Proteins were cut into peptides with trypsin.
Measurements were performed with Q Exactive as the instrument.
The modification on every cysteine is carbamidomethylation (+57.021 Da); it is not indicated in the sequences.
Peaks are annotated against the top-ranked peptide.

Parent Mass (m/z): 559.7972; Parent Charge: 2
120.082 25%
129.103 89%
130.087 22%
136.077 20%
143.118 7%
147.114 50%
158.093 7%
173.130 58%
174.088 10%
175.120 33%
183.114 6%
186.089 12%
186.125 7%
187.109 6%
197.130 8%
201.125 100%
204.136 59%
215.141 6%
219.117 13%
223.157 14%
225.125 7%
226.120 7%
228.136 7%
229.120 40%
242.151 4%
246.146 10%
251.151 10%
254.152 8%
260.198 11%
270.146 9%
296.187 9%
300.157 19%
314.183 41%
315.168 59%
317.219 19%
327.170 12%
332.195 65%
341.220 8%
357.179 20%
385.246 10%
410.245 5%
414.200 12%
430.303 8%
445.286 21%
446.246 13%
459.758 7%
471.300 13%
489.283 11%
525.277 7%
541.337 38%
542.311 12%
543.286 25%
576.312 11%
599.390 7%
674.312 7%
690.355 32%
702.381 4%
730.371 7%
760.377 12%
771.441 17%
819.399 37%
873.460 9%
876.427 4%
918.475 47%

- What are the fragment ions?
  [(175.120, "y_1"), (489.283, "y_5"), (576.312, "y_6"), (690.355, "y_7"), (819.399, "y_8"), (918.475, "y_9"), (201.125, "b_2"), (543.286, "b_5"), (158.093, "y_1-NH3"), (183.114, "b_2-H2O"), (525.277, "b_5-H2O"), (173.130, "a_2"), (315.168, "internal GASV")]

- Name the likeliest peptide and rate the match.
  SIVENSGASVR
Est. probability: 99%